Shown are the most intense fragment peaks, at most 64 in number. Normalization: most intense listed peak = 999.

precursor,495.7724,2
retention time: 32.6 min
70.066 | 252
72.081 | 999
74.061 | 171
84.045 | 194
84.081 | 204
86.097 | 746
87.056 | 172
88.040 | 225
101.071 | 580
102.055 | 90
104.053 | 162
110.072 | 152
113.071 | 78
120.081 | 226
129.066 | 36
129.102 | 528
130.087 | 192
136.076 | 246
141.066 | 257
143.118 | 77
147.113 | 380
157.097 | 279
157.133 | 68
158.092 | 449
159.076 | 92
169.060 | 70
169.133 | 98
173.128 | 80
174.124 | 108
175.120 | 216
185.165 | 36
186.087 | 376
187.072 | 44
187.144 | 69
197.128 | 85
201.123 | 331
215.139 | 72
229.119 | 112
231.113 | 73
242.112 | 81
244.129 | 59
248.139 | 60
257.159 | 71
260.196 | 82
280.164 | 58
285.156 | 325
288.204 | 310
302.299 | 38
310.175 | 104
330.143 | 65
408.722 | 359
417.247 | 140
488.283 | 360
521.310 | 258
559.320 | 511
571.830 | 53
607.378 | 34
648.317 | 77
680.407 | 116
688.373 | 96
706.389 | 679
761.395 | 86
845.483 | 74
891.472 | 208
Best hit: VGQFAAEIR (0.99)
Elemental formula: C44H71N13O13
Calculated monoisotopic mass: 989.5294 Da
Backbone bonds with an ion: 8 of 8
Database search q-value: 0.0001
Neutral mass: 989.530 Da
Residues the ladder does not order: none
Ion assignments:
* 72.08 = imm V
* 84.05 = imm E-H2O
* 86.10 = imm L/I
* 101.07 = imm Q
* 102.06 = imm E
* 120.08 = imm F
* 129.10 = a2
* 157.10 = b2
* 158.09 = y1-NH3
* 175.12 = y1
* 186.09 = int GQ
* 257.16 = a3
* 280.16 = y5++
* 285.16 = b3
* 288.20 = y2
* 408.72 = y7-H2O++
* 417.25 = y3
* 488.28 = y4
* 559.32 = y5
* 688.37 = y6-H2O
* 706.39 = y6
* 891.47 = y8

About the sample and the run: Digest: trypsin.